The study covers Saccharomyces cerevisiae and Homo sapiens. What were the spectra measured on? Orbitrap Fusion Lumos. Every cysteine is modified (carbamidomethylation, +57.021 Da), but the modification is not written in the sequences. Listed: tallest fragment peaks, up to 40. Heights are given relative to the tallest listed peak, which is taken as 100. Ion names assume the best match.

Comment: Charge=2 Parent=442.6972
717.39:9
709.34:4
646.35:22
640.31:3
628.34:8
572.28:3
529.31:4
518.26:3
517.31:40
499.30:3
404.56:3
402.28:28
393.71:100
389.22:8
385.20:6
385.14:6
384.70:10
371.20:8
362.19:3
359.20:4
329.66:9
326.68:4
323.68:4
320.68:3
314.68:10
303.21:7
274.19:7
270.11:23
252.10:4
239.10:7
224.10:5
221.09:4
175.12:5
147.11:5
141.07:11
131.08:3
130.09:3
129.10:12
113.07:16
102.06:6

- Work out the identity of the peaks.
  393.71	p-H3PO4(2+)
517.31	y4
270.11	b3-H3PO4
646.35	y5
141.07	b2-H3PO4
314.68	y5-H2O(2+)
717.39	y6
628.34	y5-H2O
102.06	immonium E
175.12	y1
323.68	y5(2+)
359.20	y6(2+)
499.30	y4-H2O

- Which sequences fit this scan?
  S[Phospho]AEQTLR
Chance of being right: 99%

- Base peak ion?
  The identity of the m/z 393.71 peak is p-H3PO4(2+): the whole peptide after loss of phosphoric acid.